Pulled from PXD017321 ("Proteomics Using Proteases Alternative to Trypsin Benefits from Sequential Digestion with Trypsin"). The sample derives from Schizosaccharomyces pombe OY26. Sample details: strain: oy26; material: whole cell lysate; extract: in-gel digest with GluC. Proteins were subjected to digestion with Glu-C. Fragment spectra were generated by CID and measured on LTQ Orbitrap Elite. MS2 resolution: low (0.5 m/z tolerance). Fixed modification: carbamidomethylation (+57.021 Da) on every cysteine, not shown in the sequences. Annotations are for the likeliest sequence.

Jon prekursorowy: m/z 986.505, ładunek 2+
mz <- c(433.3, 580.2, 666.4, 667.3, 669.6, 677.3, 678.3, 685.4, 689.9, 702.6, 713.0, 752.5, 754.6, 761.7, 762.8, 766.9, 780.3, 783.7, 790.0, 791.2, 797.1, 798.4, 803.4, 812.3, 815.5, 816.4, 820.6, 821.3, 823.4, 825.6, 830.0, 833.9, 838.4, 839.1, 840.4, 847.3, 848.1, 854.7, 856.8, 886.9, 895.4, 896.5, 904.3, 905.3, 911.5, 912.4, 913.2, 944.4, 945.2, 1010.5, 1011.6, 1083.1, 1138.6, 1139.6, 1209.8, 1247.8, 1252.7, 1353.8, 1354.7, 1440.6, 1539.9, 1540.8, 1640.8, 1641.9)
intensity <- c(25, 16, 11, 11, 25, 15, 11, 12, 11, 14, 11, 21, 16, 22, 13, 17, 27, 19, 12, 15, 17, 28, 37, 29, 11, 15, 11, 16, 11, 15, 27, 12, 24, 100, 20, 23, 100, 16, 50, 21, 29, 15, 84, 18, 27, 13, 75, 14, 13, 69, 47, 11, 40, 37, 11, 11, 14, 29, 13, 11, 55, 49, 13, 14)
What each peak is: 433.3 is y4 | 840.4 is b7 | 911.5 is b8 | 1010.5 is b9 | 1138.6 is b10 | 1252.7 is b11 | 1353.8 is b12 | 1440.6 is b13 | 1539.9 is b14 | 1640.8 is b15 | 913.2 is b17²⁺ | 580.2 is b5-H2O | 823.4 is b7-NH3 | 912.4 is b8 M+1 | 1011.6 is b9 M+1 | 1139.6 is b10 M+1 | 1354.7 is b12 M+1 | 1540.8 is b14 M+1 | 1641.9 is b15 M+1
Top hit: GLYTYKNAVQNTSVTAIE
Confidence: 0.99
Modified residues: none
Chemical formula: C87H138N22O30
Calculated mass: 1970.9949 Da
Share of listed intensity explained: 36%
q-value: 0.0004
Protein: Eukaryotic translation initiation factor 3 subunit A (tif32, O74760)
Protein positions: 71-88
Taxon: Schizosaccharomyces pombe
Precursor neutral mass: 1970.995 Da
Residues the ladder does not order: G1-N7, A16-I17